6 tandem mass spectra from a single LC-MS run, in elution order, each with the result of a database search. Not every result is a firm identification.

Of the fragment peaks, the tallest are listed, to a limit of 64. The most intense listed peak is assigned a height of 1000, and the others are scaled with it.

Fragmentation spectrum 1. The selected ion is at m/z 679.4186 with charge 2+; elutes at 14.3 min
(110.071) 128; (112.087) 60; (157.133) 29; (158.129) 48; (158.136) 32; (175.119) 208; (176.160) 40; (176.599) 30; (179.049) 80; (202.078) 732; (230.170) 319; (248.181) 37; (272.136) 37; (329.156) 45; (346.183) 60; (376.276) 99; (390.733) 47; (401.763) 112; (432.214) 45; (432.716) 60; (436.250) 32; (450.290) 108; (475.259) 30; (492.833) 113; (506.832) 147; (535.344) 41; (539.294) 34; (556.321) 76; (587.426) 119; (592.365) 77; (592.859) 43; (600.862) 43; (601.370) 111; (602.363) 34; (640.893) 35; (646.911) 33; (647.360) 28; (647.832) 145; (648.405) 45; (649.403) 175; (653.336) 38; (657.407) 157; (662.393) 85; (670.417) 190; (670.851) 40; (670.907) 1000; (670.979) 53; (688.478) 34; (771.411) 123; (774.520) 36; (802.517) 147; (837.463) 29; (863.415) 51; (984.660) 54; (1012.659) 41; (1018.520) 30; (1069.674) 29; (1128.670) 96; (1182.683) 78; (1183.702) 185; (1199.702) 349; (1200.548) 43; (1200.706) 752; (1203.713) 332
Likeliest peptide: (+229.16)-K(+229.16)TNPIGNR (near certain)
Calculated monoisotopic mass: 1356.8243 Da; Cleavage: one end was not made by the enzyme; Stretches of unproven order: none
Explained peaks:
112.087  Imm-R-NH3
175.119  y1
230.170  cleaved tag
272.136  y2-NH3
329.156  y3-NH3
346.183  y3
450.290  b4^2
506.832  b5^2
535.344  b6^2
539.294  y5-NH3
556.321  y5
587.426  b1
592.365  b7^2
653.336  y6-NH3
670.417  p-H2O^2
670.907  p-NH3^2
688.478  b2
771.411  y7
774.520  a3
802.517  b3
984.660  a5
1012.659  b5
1069.674  b6

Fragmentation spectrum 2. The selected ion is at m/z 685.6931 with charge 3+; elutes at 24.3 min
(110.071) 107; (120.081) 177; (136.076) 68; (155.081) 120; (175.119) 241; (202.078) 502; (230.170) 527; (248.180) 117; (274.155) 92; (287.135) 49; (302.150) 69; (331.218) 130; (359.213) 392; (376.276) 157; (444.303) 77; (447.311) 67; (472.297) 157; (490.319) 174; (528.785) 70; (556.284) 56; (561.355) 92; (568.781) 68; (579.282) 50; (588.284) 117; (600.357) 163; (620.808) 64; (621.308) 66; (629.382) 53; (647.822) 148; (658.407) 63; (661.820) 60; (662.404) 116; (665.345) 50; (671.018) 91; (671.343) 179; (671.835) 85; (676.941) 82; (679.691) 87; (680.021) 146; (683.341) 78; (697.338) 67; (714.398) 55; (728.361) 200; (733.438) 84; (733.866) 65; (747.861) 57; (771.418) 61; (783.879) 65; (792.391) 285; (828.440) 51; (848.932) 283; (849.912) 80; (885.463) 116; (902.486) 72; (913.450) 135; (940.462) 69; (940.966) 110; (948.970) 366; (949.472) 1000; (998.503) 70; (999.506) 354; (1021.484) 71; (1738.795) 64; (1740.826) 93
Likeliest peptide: no peptide assigned

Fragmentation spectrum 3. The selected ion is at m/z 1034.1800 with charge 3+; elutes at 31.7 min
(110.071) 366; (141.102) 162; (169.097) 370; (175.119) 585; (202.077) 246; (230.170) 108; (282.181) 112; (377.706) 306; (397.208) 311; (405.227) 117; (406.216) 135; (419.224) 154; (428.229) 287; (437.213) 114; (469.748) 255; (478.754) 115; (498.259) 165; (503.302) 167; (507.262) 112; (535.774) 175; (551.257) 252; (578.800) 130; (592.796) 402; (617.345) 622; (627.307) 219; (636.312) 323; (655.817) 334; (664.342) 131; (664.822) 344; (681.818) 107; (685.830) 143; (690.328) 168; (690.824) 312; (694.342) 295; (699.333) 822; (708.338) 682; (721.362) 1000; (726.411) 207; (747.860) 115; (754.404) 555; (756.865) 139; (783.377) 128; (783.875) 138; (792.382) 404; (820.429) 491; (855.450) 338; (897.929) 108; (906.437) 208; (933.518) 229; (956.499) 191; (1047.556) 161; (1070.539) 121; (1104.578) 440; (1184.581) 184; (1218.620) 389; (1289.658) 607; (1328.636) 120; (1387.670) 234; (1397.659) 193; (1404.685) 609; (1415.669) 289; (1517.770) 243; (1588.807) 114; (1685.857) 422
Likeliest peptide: (+229.16)-TATNHTTGGNSGSPALDANGNLVGLNFDR (near certain)
Calculated monoisotopic mass: 3099.5173 Da; Cleavage: one end was not made by the enzyme; Stretches of unproven order: T1-T3, F27-D28
Explained peaks:
110.071  Imm-H
141.102  internal PA-CO
169.097  internal PA
175.119  y1
230.170  cleaved tag
282.181  internal PAL
377.706  b5^2
397.208  internal PALD
419.224  b6-H2O^2
428.229  b6^2
437.213  y3
469.748  b7-H2O^2
478.754  b7^2
498.259  b8-H2O^2
503.302  b3
507.262  b8^2
535.774  b9^2
551.257  y4
592.796  b10^2
617.345  b4
627.307  b11-H2O^2
636.312  b11^2
655.817  b12-H2O^2
664.342  y5
664.822  b12^2
699.333  b13-H2O^2
708.338  b13^2
721.362  y6
726.411  a5
747.860  b14-H2O^2
754.404  b5
756.865  b14^2
783.377  b15-H2O^2
783.875  b15-NH3^2
792.382  b15^2
820.429  y7
855.450  b6
897.929  b17-NH3^2
906.437  b17^2
933.518  y8
956.499  b7
1047.556  y9
1070.539  b9
1104.578  y10
1184.581  b10
1218.620  y11
1289.658  y12
1328.636  b12
1387.670  y13-NH3
1397.659  b13-H2O
1404.685  y13
1415.669  b13
1517.770  y14
1588.807  y15
1685.857  y16

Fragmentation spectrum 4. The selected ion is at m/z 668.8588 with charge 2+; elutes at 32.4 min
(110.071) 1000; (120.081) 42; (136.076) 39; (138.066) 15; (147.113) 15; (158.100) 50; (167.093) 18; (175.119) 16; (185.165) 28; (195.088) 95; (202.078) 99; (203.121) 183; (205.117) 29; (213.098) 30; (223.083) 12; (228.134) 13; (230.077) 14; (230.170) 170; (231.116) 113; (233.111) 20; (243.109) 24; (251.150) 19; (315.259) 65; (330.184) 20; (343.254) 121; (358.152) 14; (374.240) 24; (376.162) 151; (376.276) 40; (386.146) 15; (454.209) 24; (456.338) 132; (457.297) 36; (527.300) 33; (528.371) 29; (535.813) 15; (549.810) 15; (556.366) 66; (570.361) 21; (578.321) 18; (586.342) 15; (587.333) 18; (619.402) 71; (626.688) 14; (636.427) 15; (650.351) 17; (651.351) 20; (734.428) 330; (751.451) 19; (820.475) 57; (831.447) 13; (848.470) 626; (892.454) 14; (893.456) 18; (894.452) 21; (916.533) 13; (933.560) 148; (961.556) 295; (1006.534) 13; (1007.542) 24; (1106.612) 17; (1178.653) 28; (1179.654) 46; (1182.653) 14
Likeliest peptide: (+229.16)-IIYDNLHGY (near certain)
Calculated monoisotopic mass: 1335.7026 Da; Cleavage: one end was not made by the enzyme; Stretches of unproven order: none
Explained peaks:
110.071  Imm-H
136.076  Imm-Y
167.093  internal HG-CO
195.088  internal HG
228.134  internal NL
230.077  internal DN
230.170  cleaved tag
251.150  internal LH
315.259  a1
343.254  b1
358.152  y3-H2O
376.162  y3
456.338  b2
549.810  b7^2
578.321  b8^2
619.402  b3
734.428  b4
820.475  a5
831.447  b5-NH3
848.470  b5
933.560  a6
961.556  b6

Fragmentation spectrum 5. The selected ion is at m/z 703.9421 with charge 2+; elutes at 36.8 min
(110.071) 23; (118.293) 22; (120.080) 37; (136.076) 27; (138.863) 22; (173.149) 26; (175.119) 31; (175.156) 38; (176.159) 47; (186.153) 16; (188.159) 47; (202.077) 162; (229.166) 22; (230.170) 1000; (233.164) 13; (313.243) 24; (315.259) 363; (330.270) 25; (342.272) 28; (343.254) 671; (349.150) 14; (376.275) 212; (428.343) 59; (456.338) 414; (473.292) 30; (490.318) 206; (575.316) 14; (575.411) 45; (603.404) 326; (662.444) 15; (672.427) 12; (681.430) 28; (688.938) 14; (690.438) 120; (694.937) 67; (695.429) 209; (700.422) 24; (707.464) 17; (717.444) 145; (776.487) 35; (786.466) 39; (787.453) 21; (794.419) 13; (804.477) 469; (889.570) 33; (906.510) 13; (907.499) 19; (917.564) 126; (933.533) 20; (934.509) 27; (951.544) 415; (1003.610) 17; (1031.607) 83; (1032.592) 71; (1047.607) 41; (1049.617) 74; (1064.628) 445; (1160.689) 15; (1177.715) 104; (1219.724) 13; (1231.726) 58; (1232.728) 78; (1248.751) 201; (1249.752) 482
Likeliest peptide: (+229.16)-IIFSNLNK(+229.16) (very likely)
Calculated monoisotopic mass: 1405.8699 Da; Stretches of unproven order: none
Explained peaks:
120.080  Imm-F
230.170  cleaved tag
315.259  a1
343.254  b1
349.150  internal FSN
376.275  y1
428.343  a2
456.338  b2
473.292  y2-NH3
490.318  y2
575.411  a3
603.404  b3
662.444  a4
672.427  b4-H2O
690.438  b4
694.937  p-H2O^2
695.429  p-NH3^2
700.422  y4-NH3
717.444  y4
776.487  a5
786.466  b5-H2O
787.453  b5-NH3
804.477  b5
889.570  a6
917.564  b6
933.533  y6-H2O
934.509  y6-NH3
951.544  y6
1003.610  a7
1031.607  b7
1047.607  y7-NH3
1064.628  y7

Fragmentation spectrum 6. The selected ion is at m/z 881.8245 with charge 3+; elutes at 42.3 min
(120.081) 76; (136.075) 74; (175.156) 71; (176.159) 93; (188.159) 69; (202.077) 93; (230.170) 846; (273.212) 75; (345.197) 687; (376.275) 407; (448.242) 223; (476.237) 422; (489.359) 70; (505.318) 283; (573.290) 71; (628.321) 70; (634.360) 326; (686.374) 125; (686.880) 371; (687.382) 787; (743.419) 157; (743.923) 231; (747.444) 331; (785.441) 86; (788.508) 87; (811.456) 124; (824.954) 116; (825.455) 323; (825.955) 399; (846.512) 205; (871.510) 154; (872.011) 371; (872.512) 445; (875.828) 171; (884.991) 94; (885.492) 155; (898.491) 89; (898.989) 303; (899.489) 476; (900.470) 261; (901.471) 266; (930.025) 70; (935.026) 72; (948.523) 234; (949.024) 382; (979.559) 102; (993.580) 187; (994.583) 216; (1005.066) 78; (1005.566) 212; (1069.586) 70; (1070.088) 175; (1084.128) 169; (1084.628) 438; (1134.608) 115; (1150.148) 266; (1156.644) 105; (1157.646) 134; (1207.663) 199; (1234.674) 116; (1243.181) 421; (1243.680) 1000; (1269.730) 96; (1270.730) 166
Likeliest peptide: (+229.16)-DMPIVDK(+229.16)DLYFVIEEK(+229.16) isolated at M+2 (very likely)
Calculated monoisotopic mass: 2640.4693 Da; Stretches of unproven order: K7-D8
Explained peaks:
120.081  Imm-F
136.075  Imm-Y
230.170  cleaved tag
345.197  b1
376.275  y1
448.242  a2
476.237  b2
505.318  y2
573.290  b3
634.360  y3
686.374  b4
686.880  b8^2
687.382  b8^2+i
743.419  b9^2
743.923  b9^2+i
747.444  y4
785.441  b5
824.954  b10^2
825.455  b10^2+i
825.955  b10^2+2i
846.512  y5
871.510  y10^2
872.011  y10^2+i
872.512  y10^2+2i
898.491  b11^2
898.989  b11^2+i
899.489  b11^2+2i
900.470  b6
901.471  b6+i
993.580  y6
994.583  y6+i
1156.644  y7
1157.646  y7+i
1269.730  y8
1270.730  y8+i

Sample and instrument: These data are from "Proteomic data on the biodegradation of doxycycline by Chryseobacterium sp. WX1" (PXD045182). Species of origin: Chryseobacterium sp. P567. The sample: strain: WX1; material: cells; time: 24 h; medium: doxycycline degradation medium. Peptides were produced with trypsin as the protease. Data were collected with HCD fragmentation on Orbitrap Exploris 480.